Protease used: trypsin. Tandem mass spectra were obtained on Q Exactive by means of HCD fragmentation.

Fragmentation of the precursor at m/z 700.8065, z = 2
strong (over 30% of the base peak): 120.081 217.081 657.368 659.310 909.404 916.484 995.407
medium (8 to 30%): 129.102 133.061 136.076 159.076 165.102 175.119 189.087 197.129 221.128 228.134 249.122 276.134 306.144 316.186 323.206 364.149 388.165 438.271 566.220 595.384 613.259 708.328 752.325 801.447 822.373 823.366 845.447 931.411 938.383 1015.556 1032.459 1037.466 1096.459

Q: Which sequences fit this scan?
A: SEFQSYPSDNAR (confidence 99%)

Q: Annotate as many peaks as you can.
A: immonium F (120.081), immonium Y (136.076), y1 (175.119), a2 (189.087), b2 (217.081), internal FQ (276.134), b3 (364.149), y6 (659.310), y7 (822.373), y8 (909.404), y9 (1037.466)

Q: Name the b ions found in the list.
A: b2 and b3.

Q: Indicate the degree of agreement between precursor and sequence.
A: The mass error is -1.4 ppm, as the calculated m/z is 700.8075.

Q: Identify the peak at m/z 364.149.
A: Ion b3 is the peak at m/z 364.149: the first 3 residues (SEF), charge 1+.

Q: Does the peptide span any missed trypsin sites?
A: None.